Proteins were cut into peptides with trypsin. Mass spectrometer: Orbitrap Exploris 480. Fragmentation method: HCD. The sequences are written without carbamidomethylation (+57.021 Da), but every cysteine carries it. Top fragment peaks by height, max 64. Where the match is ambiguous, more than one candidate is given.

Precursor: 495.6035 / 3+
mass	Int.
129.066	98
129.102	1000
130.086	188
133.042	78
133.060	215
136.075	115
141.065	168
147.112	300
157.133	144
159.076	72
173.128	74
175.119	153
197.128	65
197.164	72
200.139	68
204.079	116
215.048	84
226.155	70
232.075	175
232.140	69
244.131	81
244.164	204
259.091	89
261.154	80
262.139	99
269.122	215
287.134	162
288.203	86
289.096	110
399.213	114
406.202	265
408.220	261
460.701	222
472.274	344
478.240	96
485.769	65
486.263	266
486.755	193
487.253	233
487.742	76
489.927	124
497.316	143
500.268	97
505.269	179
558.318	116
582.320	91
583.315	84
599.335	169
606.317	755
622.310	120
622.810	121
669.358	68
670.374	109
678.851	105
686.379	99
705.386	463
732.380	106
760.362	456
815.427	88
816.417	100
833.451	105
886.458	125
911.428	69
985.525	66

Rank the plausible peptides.
KIEEVAEQDKAPK (firm)

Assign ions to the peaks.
[(129.102, "y1-H2O"), (130.086, "y1-NH3"), (147.112, "y1"), (226.155, "y2-H2O"), (244.164, "y2"), (399.213, "y7-H2O++"), (472.274, "a4"), (489.927, "parent-NH3+++"), (500.268, "b4"), (558.318, "y5"), (599.335, "b5"), (622.310, "y11++"), (622.810, "y11++ iso1"), (669.358, "y6-NH3"), (670.374, "b6"), (678.851, "y12++"), (686.379, "y6"), (815.427, "y7"), (886.458, "y8"), (985.525, "y9")]